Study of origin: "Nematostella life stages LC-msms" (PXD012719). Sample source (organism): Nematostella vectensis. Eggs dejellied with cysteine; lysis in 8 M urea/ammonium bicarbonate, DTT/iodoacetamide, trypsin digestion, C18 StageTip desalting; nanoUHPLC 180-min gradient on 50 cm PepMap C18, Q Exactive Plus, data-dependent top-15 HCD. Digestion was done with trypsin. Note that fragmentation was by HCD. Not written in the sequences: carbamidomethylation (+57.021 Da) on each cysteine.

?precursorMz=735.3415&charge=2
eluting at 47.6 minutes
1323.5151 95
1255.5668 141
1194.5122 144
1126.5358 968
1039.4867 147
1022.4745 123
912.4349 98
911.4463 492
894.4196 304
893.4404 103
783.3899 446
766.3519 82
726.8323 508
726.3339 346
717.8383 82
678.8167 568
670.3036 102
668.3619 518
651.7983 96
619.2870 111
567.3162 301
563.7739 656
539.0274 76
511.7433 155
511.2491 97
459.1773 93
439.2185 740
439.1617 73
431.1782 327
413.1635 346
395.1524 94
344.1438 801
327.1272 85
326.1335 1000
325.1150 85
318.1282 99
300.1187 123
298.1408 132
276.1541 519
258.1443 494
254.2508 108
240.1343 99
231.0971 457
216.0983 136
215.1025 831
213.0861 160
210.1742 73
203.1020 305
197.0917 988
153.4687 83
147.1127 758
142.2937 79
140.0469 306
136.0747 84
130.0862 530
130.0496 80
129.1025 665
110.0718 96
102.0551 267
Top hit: [Acetyl]-ATESQQDTKYEK
Certainty: 99%
PTMs: acetylation on the N-terminus
Error: +0.2 ppm
Protein match: UspA domain-containing protein (NEMVEDRAFT_v1g237843, A7RFF6)
Precursor neutral mass: 1468.668 Da
Order not fixed by the main ion series: none
Fragment assignments: 326.1335 b3-H2O, 197.0917 b2-H2O, 1126.5358 y9, 215.1025 b2, 344.1438 b3, 147.1127 y1, 439.2185 y3, 129.1025 y1-H2O, 563.7739 y9 2+, 678.8167 y11 2+, 130.0862 y1-NH3, 276.1541 y2, 668.3619 y5, 726.8323 p-NH3 2+, 258.1443 y2-H2O, 911.4463 y7, 231.0971 internal-TE, 783.3899 y6, 726.3339 p-H2O 2+, 413.1635 b4-H2O, 431.1782 b4, 203.1020 internal-TE-CO, 894.4196 y7-NH3, 567.3162 y4, 102.0551 immonium E, 213.0861 internal-TE-H2O, 511.7433 y8-NH3 2+, 1039.4867 y8, 1194.5122 b10, 1255.5668 y10, 216.0983 internal-SQ, 1022.4745 y8-NH3, 300.1187 internal-TES-H2O, 619.2870 y10-H2O 2+, 893.4404 y7-H2O, 670.3036 y11-NH3 2+, 318.1282 internal-TES, 511.2491 y8-H2O 2+, 136.0747 immonium Y, 766.3519 y6-NH3